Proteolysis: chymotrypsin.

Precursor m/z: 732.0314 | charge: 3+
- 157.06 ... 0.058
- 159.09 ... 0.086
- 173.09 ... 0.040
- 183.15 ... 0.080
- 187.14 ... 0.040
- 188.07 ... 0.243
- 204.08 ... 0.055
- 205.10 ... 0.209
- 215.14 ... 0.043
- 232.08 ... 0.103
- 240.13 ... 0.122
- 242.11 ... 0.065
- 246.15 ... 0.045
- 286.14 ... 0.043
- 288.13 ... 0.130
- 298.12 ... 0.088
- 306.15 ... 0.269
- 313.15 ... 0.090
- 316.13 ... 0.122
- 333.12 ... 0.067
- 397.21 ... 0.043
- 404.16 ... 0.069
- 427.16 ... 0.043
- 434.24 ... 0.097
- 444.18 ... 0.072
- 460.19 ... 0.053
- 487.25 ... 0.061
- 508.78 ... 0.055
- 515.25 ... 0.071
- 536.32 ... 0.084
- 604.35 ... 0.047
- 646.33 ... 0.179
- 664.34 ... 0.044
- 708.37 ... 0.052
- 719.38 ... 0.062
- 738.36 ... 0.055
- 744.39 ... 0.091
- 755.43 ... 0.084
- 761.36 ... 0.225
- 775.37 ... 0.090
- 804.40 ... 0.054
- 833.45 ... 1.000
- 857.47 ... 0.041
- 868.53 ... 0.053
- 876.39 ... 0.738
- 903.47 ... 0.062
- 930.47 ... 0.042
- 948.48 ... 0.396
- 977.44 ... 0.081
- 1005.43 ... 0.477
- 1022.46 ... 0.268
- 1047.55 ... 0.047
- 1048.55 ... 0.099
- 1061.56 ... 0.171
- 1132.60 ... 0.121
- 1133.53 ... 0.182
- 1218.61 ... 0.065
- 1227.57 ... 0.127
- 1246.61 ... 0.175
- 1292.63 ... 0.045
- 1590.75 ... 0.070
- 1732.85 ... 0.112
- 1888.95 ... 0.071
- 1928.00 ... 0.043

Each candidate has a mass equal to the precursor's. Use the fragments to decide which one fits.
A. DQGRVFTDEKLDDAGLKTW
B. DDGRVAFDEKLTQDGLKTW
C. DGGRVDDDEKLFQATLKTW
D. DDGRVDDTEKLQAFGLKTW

Choice B, DDGRVAFDEKLTQDGLKTW. Ion matches (b and y): 7 for A, 16 for B, 4 for C and 7 for D.

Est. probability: 0.99
Ions assigned:
159.09  immonium W
187.14  int(LT-28)
205.10  y1
215.14  int(LT)
286.14  int(DGL)
288.13  y2-18
306.15  y2
427.16  b4-17
434.24  y3
444.18  b4
604.35  y5
708.37  y12-18^2
719.38  y6
738.36  b13^2
761.36  b7
876.39  b8
930.47  y8-18
948.48  y8
977.44  a9
1005.43  b9
1061.56  y9
1133.53  b10
1218.61  a11
1246.61  b11
1590.75  b14
1888.95  b17